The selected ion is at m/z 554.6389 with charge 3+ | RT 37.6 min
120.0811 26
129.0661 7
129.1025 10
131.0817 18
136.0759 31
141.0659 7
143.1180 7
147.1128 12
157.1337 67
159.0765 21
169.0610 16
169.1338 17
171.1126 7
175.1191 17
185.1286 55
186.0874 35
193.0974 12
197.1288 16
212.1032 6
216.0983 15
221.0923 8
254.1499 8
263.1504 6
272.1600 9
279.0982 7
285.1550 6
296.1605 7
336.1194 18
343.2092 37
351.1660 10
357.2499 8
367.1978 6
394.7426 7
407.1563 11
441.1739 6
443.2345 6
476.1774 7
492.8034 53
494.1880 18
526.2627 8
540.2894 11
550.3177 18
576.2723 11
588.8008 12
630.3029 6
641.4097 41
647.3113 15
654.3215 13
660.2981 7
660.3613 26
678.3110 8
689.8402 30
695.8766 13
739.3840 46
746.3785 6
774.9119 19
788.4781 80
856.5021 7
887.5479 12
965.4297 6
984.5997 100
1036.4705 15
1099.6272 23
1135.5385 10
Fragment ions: [(120.0811, "Imm-F"), (129.0661, "internal-AG"), (129.1025, "y1-H2O+"), (131.0817, "internal-AS-CO"), (136.0759, "Imm-Y"), (141.0659, "internal-AS-H2O"), (147.1128, "y1+"), (157.1337, "a2+"), (159.0765, "internal-AS"), (169.1338, "internal-PV-CO"), (185.1286, "b2+"), (193.0974, "internal-GY-CO"), (197.1288, "internal-PV"), (216.0983, "internal-SAG"), (221.0923, "internal-GY"), (254.1499, "b3-H2O+"), (272.1600, "b3+"), (279.0982, "internal-YD"), (336.1194, "internal-GYD"), (357.2499, "y3+"), (394.7426, "y7++"), (407.1563, "internal-AGYD"), (492.8034, "y9++"), (550.3177, "y10++"), (641.4097, "y6+"), (660.2981, "b7-H2O+"), (660.3613, "y12++"), (678.3110, "b7+"), (695.8766, "y13++"), (774.9119, "y15++"), (788.4781, "y7+"), (887.5479, "y8+"), (984.5997, "y9+"), (1099.6272, "y10+")]
Possible peptides:
  IASAGYDPVFGARPLK (secure, 99%)
Elemental formula: C77H120N20O21
Monoisotopic mass: 1660.8937 Da
Error: +0.7 ppm
Matched intensity: 67%
Protein match: Chaperone protein ClpB (clpB1, Q0K9H5)
Position in protein: 805-820
Species: Cupriavidus necator
Residues the ladder does not order: G5-Y6, G11-R13, P14-L15

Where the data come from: This one is from Cupriavidus necator H16. The sample: strain: H16 (DSM 428); genome: GCA_000009285.2; material: whole cells; setting: chemostat steady state; medium: minimal medium, ammonium limitation (fructose carbon source); dilution rate: 0.20 per hour. Proteins were subjected to digestion with trypsin. Data were collected with HCD fragmentation on Q Exactive HF.